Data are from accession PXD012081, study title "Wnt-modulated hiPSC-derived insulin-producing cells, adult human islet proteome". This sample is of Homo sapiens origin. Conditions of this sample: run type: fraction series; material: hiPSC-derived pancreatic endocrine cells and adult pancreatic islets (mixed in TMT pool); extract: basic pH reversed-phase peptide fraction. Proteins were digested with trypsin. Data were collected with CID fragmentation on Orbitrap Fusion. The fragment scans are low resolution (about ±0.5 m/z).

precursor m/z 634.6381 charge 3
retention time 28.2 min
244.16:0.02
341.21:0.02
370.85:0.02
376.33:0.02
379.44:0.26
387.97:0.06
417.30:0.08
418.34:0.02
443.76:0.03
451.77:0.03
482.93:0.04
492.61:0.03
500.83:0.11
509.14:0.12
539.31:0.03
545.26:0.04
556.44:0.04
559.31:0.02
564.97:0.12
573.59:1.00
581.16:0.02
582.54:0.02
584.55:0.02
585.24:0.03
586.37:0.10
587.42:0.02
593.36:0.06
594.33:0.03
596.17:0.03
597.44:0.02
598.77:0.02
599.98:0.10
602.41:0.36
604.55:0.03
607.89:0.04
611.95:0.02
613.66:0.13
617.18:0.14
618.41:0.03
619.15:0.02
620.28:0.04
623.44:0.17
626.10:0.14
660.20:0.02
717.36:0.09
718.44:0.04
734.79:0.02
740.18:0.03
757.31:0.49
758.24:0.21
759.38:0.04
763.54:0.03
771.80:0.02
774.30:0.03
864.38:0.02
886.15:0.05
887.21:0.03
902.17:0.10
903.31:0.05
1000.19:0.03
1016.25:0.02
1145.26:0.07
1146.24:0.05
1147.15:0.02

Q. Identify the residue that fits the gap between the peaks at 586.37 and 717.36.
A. The observed gap, 130.99, agrees with the residue mass of methionine (M), 131.04.

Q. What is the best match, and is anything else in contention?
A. {"[+229.1629]-VAGEMGQNEPDQGGQR": "99%"}

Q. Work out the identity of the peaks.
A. {"573.59": "b9++", "757.31": "y7", "379.44": "y7++", "758.24": "y7 M+1", "564.97": "y10++", "509.14": "b8++", "500.83": "y9++", "586.37": "b4", "717.36": "b5", "417.30": "y4", "593.36": "y11++", "545.26": "y5", "718.44": "b5 M+1", "774.30": "b6", "443.76": "y8++", "771.80": "b13++", "660.20": "y6", "864.38": "b15++", "587.42": "b4 M+1", "418.34": "y4 M+1"}

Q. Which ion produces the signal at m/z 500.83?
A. m/z: 500.83 | Ion: y9++ | Description: the last 9 residues (NEPDQGGQR), charge 2+

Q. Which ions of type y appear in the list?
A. y4, y5, y6, y7, y8, y9, y10 and y11.

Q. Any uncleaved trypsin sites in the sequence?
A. There are none.